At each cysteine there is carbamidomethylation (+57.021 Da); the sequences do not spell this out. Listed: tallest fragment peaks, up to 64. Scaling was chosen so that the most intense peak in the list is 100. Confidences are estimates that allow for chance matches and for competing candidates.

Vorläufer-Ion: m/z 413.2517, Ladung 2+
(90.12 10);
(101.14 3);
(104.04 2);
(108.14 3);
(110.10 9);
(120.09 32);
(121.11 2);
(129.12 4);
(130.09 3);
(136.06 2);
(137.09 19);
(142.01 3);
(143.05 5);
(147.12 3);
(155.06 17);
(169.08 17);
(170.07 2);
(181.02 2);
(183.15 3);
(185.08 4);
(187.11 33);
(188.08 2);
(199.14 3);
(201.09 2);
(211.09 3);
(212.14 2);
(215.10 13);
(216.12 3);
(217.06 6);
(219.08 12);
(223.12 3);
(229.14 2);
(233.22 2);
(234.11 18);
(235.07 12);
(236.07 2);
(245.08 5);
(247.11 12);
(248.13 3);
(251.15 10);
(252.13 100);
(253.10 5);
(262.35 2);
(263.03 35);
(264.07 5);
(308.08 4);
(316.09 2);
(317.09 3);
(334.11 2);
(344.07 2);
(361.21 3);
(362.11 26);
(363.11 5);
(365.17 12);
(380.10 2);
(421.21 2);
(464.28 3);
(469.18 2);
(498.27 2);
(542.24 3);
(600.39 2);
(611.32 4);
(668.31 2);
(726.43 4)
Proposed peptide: VDFVIPK(+8) (confidence 99%)
Mods: a heavy SILAC label on K7
Chemical formula: C34[13C]6H64N6[15N]2O10
Mass error: +0.1 ppm
Intensity explained: 55%
Backbone bonds with an ion: 6 of 6
Protein's organism: Homo sapiens
Precursor neutral mass: 824.489 Da
Annotation: 120.09: imm F; 137.09: y_1-H2O; 155.06: y_1; 187.11: a_2; 215.10: b_2; 234.11: y_2-H2O; 252.13: y_2; 334.11: a_3; 344.07: b_3-H2O; 362.11: b_3; 363.11: b_3 M+1; 365.17: y_3; 464.28: y_4; 611.32: y_5; 726.43: y_6

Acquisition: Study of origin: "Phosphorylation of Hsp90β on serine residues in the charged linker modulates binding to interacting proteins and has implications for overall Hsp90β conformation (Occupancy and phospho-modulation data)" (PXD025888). Species of origin: Homo sapiens. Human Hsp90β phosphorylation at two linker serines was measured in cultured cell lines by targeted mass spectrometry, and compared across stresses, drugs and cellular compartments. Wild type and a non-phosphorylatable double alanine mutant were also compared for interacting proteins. Spectra from Orbitrap Fusion. Fragment masses are of low resolution, good to about 0.5 m/z.